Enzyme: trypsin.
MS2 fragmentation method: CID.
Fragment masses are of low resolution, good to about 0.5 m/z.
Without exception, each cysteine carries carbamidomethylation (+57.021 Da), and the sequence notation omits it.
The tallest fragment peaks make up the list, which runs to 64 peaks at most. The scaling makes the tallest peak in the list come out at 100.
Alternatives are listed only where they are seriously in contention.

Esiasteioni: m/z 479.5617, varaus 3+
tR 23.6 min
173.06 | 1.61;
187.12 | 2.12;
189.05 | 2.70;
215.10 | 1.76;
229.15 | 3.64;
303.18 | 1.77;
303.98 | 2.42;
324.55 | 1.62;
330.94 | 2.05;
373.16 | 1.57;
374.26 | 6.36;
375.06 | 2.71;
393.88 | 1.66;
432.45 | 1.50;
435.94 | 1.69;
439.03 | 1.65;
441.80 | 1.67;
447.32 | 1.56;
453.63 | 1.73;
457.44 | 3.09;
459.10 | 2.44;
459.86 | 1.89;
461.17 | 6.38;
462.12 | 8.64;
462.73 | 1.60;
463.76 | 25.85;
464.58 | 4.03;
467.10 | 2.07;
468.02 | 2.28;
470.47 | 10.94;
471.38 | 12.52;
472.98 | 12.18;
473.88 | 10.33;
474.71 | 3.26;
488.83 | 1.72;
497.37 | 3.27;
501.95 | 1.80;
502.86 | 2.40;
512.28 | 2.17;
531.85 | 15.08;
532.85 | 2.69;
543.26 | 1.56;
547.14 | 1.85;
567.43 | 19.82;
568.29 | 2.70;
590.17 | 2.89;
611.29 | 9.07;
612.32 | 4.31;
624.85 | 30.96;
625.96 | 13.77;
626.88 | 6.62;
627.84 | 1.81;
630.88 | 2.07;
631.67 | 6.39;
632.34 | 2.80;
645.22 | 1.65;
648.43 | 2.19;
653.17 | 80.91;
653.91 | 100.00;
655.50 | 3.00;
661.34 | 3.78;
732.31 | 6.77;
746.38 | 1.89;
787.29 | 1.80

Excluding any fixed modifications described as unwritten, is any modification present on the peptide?
No modifications to list.

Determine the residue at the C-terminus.
R, that is, arginine.

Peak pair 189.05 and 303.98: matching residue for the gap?
With a residue mass of 115.03, aspartate (D) matches the gap of 114.93.

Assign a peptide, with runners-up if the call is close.
- MGDASVEVTDEKR - almost certain

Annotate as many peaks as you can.
| m/z | ion |
|---|---|
| 648.43 | y5+ |
| 374.26 | y6++ |
| 531.85 | y9++ |
| 567.43 | y10++ |
| 624.85 | y11++ |
| 653.17 | y12++ |
| 189.05 | b2+ |
| 303.98 | b3+ |
| 462.12 | b5+ |

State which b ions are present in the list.
b2, b3 and b5.

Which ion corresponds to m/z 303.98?
m/z 303.98, ion b3+, the first 3 residues (MGD), charge 1+.